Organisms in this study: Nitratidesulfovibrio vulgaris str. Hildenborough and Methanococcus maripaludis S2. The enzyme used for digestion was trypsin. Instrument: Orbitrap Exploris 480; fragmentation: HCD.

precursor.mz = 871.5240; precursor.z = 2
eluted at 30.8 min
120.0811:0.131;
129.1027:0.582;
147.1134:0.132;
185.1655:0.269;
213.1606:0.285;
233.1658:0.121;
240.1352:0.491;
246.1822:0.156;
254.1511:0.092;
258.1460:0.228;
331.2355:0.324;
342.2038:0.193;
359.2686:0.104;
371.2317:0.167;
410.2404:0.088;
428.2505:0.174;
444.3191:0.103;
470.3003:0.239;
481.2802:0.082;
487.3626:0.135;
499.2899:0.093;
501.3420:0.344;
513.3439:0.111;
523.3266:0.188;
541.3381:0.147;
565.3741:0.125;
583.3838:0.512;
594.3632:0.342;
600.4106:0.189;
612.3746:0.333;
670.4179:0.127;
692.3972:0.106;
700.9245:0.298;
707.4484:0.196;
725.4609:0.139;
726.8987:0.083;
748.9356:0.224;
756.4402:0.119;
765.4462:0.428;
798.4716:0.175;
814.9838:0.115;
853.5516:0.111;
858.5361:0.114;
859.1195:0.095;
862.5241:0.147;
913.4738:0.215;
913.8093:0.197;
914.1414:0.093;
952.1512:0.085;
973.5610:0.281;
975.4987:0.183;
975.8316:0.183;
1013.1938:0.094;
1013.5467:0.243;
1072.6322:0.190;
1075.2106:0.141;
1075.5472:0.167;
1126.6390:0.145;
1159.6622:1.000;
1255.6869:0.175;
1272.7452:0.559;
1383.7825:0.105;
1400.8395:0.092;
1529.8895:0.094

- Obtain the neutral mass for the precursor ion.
  1741.033 Da = 2 × (m/z − 1.00728).

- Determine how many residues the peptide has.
  Peptide length = 15 residues.

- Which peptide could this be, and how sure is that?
  * LVEKISVDEIEKIVK 99%

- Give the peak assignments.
  y1-H2O at 129.1027, y1 at 147.1134, a2 at 185.1655, b2 at 213.1606, internal-EK-H2O at 240.1352, y2 at 246.1822, internal-EK at 258.1460, b3 at 342.2038, y3 at 359.2686, internal-EKI at 371.2317, b4 at 470.3003, y4 at 487.3626, b5-H2O at 565.3741, b5 at 583.3838, b6 at 670.4179, b12²⁺ at 692.3972, y12²⁺ at 700.9245, b13²⁺ at 748.9356, y13-H2O²⁺ at 756.4402, y13²⁺ at 765.4462, b14²⁺ at 798.4716, y14²⁺ at 814.9838, y7 at 858.5361, precursor-H2O²⁺ at 862.5241, y8 at 973.5610, b9 at 1013.5467, y9 at 1072.6322, b10 at 1126.6390, y10 at 1159.6622, b11 at 1255.6869, y11 at 1272.7452, b12 at 1383.7825, y12 at 1400.8395, y13 at 1529.8895